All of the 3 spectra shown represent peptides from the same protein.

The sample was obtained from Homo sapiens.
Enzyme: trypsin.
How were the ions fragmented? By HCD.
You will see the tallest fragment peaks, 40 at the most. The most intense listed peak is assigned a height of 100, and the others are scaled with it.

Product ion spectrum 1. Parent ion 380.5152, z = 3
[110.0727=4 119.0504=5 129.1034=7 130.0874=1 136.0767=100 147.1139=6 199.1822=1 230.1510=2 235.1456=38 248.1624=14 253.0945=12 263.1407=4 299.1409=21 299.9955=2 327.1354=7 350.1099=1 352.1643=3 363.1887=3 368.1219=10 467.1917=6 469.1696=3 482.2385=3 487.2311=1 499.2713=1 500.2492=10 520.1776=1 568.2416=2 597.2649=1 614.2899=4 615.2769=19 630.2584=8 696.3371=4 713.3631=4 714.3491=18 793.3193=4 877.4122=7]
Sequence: VYYVDHN[Deamidated]TK, probability 0.90
Fragment ions: 110.0727 -> imm H, 129.1034 -> y1-H2O, 130.0874 -> y1-NH3, 136.0767 -> imm Y, 147.1139 -> y1, 230.1510 -> y2-H2O, 235.1456 -> a2, 248.1624 -> y2, 253.0945 -> internal-DH, 263.1407 -> b2, 299.1409 -> internal-YY-CO, 327.1354 -> internal-YY, 352.1643 -> internal-VDH, 363.1887 -> y3, 368.1219 -> internal-DHN[Deamidated], 467.1917 -> internal-VDHN[Deamidated], 469.1696 -> internal-DHN[Deamidated]T, 482.2385 -> y4-H2O, 500.2492 -> y4, 597.2649 -> y5-H2O, 615.2769 -> y5, 696.3371 -> y6-H2O, 714.3491 -> y6, 877.4122 -> y7

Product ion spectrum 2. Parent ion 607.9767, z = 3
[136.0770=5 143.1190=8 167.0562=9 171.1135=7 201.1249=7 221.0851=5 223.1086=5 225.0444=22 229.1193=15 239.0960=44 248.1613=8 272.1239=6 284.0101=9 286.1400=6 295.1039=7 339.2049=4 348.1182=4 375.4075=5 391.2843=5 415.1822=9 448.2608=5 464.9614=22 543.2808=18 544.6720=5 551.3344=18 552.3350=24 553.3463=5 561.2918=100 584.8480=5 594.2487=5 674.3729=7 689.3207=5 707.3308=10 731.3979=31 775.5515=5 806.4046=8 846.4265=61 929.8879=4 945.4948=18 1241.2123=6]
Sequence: IN[Deamidated]SYVEVAVDGLPSETK, probability 0.99
Fragment ions: 136.0770 -> imm Y, 143.1190 -> internal-VA-CO, 171.1135 -> internal-VA, 201.1249 -> a2, 229.1193 -> b2, 248.1613 -> y2, 272.1239 -> internal-VDG, 286.1400 -> internal-AVD, 415.1822 -> internal-PSET, 543.2808 -> y5-H2O, 561.2918 -> y5, 674.3729 -> y6, 689.3207 -> b6-H2O, 707.3308 -> b6, 731.3979 -> y7, 806.4046 -> b7, 846.4265 -> y8, 945.4948 -> y9

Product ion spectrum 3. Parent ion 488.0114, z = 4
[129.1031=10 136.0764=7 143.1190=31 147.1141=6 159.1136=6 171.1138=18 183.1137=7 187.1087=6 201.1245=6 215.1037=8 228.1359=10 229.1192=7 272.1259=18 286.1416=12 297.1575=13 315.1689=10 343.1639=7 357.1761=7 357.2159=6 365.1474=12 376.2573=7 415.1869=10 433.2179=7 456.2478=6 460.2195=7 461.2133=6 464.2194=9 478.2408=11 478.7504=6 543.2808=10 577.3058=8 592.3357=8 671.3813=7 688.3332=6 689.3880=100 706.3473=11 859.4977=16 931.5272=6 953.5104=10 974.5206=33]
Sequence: INSYVEVAVDGLPSETKK, probability 0.99
Fragment ions: 129.1031 -> y1-H2O, 136.0764 -> imm Y, 143.1190 -> internal-VA-CO, 147.1141 -> y1, 171.1138 -> internal-VA, 187.1087 -> internal-VD-CO, 201.1245 -> internal-VE-CO, 215.1037 -> internal-VD, 228.1359 -> b2, 229.1192 -> internal-VE, 272.1259 -> internal-VDG, 286.1416 -> internal-AVD, 297.1575 -> b3-H2O, 315.1689 -> b3, 343.1639 -> internal-AVDG, 365.1474 -> internal-NSY, 376.2573 -> y3, 415.1869 -> internal-PSET, 460.2195 -> b4-H2O, 464.2194 -> internal-NSYV, 543.2808 -> internal-PSETK, 577.3058 -> b5, 592.3357 -> y5, 671.3813 -> y6-H2O, 688.3332 -> b6-H2O, 689.3880 -> y6, 706.3473 -> b6, 859.4977 -> y8, 974.5206 -> y9

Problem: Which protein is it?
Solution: NEDD4-like E3 ubiquitin-protein ligase WWP2 (WWP2, O00308).

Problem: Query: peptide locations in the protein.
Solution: INSYVEVAVDGLPSETK (38-54), INSYVEVAVDGLPSETKK (38-55), VYYVDHNTK (316-324).

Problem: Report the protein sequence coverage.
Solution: covered=27; length=870 residues; coverage=3%